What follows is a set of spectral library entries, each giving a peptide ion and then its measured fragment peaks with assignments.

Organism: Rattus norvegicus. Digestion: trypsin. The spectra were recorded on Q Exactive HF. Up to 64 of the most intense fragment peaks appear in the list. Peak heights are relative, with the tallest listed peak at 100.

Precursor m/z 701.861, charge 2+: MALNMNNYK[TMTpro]
110.071	6	?
120.081	8	?
136.076	4	imm Y
157.134	6	internal-AL-CO
170.092	10	?
175.090	39	a2
175.119	3	?
183.113	5	?
185.128	6	internal-AL
200.139	4	internal-LN-CO
201.069	7	?
203.085	60	b2
218.096	11	internal-NM-CO
228.134	23	internal-LN
229.064	5	?
229.093	4	internal-NN
230.170	11	?
233.180	3	?
241.101	7	?
246.091	18	internal-NM
255.079	10	?
272.106	4	?
298.159	4	b3-H2O
299.172	13	internal-ALN
305.214	14	whole tag
316.169	19	b3
323.225	5	?
343.107	4	?
354.185	4	?
359.175	4	internal-LNM
360.134	7	internal-NMN
377.131	4	?
385.191	11	?
388.288	18	?
402.217	3	a4
404.712	4	?
413.186	5	b4-NH3
430.212	14	b4
451.320	100	y1
461.304	4	?
468.228	8	?
485.254	5	?
561.252	8	b5
614.383	72	y2
624.368	4	?
694.373	6	?
711.400	13	y3-NH3
728.427	52	y3
753.368	8	?
808.416	9	?
824.457	3	y4-H2O
825.443	23	y4-NH3
842.469	56	y4
853.438	8	?
868.395	4	?
955.427	7	?
956.485	10	y5-NH3
973.510	24	y5
984.477	4	?
1053.498	5	?
1070.526	12	y6-NH3
1087.553	13	y6
1098.521	8	?
1159.517	5	?
Confidence: 99%

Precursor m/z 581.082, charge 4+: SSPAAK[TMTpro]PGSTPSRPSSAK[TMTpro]
141.102	7	internal-PA-CO
147.077	2	a2
155.082	1	internal-PG
169.097	11	internal-PA
175.071	1	b2
230.170	2	?
240.134	8	internal-PAA
254.113	2	b3-H2O
305.215	10	whole tag
325.151	2	b4-H2O
343.161	3	b4
388.288	18	?
405.314	2	?
451.320	1	y1
461.304	4	?
504.347	6	y2-H2O
532.341	5	?
547.390	1	?
575.384	7	internal-AAK[TMTpro]
603.380	2	?
644.442	6	?
672.437	29	internal-PAAK[TMTpro]
683.347	2	?
729.407	1	y12-H2O^2+
759.469	2	?
794.477	1	?
810.478	1	?
818.506	1	a6
828.489	1	b6-H2O
846.499	2	b6
1043.512	1	?
1116.633	1	y8-NH3
1133.660	7	y8
1223.642	2	?
1234.708	3	y9
1246.651	2	?
1275.667	1	?
1297.658	2	?
1302.667	4	?
1315.678	10	?
1319.692	34	?
1321.740	5	y10
1347.684	2	?
1378.762	15	y11
1431.795	2	?
1458.794	4	y12-NH3
1475.814	100	y12
1585.939	4	?
1747.979	1	?
1750.990	6	?
1823.031	3	?
1893.065	1	?
1908.117	10	y13
1979.154	6	y14
2050.189	4	y15
2147.245	2	y16
Confidence: 99%

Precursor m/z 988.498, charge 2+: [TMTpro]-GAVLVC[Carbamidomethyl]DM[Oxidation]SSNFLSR
138.055	5	?
168.066	1	?
175.119	4	y1
186.076	1	?
204.087	3	?
230.170	4	?
233.180	2	?
245.124	1	y2-NH3
305.215	3	whole tag
323.225	2	?
362.236	4	b1
405.278	2	a2
433.273	8	b2
451.320	1	?
504.347	3	a3
532.342	11	b3
636.347	2	y5
636.401	1	?
645.426	11	b4
723.379	4	y6
731.348	1	?
744.494	11	b5
750.432	2	?
810.410	3	y7
818.380	5	?
866.425	1	?
893.448	16	y8-CH4SO
898.488	1	?
904.525	2	b6
921.963	1	?
934.989	2	?
948.489	1	?
958.448	2	?
979.996	2	?
991.556	3	a7
1008.473	2	y9-CH4SO
1019.552	7	b7
1168.506	7	y10-CH4SO
1232.501	2	y10
1267.574	7	y11-CH4SO
1331.572	2	y11
1380.658	8	y12-CH4SO
1444.655	2	y12
1479.728	4	y13-CH4SO
1537.768	2	b12-CH4SO
1550.762	2	y14-CH4SO
1601.761	1	b12
1607.786	2	?
1680.821	3	?
1683.835	2	?
1734.839	4	?
1738.851	6	?
1751.857	30	?
1755.870	45	?
1780.851	3	?
1784.868	2	b14-NH3
1803.848	2	?
1815.854	5	?
1818.865	6	?
1821.873	5	?
1893.983	3	?
1911.992	100	?
1960.967	4	?
1975.989	28	precursor
Confidence: 99%

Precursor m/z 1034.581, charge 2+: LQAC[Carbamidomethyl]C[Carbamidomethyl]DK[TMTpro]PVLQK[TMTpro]
138.055	37	?
144.066	7	?
168.065	10	?
186.076	11	?
204.087	31	?
230.170	21	?
232.177	4	?
242.150	8	b2
274.092	7	?
305.215	19	whole tag
313.187	4	b3
388.288	19	?
451.320	35	y1
562.351	5	y2-NH3
579.379	20	y2
629.430	5	internal-K[TMTpro]PV
692.463	33	y3
728.447	3	?
731.460	3	?
733.463	5	?
742.515	3	internal-K[TMTpro]PVL
748.276	4	b6
791.531	4	y4
831.475	6	?
868.398	3	internal-C[Carbamidomethyl]C[Carbamidomethyl]DK[TMTpro]
870.570	5	?
888.514	3	?
888.583	83	y5
939.435	6	?
978.540	4	?
1017.572	5	?
1025.465	3	?
1026.076	7	precursor-NH3^2+
1135.560	3	?
1152.582	13	a7
1160.752	10	?
1162.558	4	b7-H2O
1165.767	30	?
1180.578	60	b7
1222.581	4	?
1248.640	3	?
1277.631	6	b8
1320.886	57	y6
1348.702	11	a9
1376.699	27	b9
1489.786	17	b10
1595.943	8	y8
1598.856	3	?
1600.848	4	?
1617.840	15	b11
1635.855	3	?
1666.876	3	?
1671.891	11	?
1755.974	14	y9
1763.952	5	?
1827.010	24	y10
1836.985	4	?
1839.997	8	?
1891.002	5	?
1894.012	7	?
1897.014	4	?
1908.019	27	?
1913.034	100	?
1938.054	4	y11-NH3
Confidence: 99%